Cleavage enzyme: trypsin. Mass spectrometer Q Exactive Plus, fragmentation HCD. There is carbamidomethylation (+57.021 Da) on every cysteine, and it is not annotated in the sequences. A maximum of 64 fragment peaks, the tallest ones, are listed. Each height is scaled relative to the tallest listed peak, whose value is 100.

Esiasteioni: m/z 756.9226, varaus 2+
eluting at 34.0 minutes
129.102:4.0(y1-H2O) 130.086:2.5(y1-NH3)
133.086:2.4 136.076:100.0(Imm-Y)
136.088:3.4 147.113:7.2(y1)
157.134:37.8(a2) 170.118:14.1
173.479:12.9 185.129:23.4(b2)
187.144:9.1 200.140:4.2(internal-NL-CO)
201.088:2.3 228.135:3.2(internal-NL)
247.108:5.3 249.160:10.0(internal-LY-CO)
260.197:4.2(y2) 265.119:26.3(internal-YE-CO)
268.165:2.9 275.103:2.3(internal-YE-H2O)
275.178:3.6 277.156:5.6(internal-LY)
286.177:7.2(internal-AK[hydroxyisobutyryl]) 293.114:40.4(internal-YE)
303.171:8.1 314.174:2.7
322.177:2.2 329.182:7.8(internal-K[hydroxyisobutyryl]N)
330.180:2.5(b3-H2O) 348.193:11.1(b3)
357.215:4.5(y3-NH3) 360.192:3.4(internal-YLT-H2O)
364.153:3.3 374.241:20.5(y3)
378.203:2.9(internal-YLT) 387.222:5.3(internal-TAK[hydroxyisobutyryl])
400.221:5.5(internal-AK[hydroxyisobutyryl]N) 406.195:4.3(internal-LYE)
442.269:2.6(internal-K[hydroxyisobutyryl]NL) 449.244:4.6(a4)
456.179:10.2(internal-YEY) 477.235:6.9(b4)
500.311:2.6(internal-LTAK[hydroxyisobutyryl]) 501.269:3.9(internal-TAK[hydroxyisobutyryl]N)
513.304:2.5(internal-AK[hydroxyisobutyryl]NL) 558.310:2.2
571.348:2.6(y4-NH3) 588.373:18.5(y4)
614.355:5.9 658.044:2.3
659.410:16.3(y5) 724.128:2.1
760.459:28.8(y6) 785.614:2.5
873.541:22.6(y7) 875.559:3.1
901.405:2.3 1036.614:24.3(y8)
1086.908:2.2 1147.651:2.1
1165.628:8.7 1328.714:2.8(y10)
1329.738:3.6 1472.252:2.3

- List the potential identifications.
  ALYEYLTAK[hydroxyisobutyryl]NLK (confidence 90%)

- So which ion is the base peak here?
  At m/z 136.076 the ion is Imm-Y, which denotes the immonium ion of tyrosine.

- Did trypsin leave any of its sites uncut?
  None present.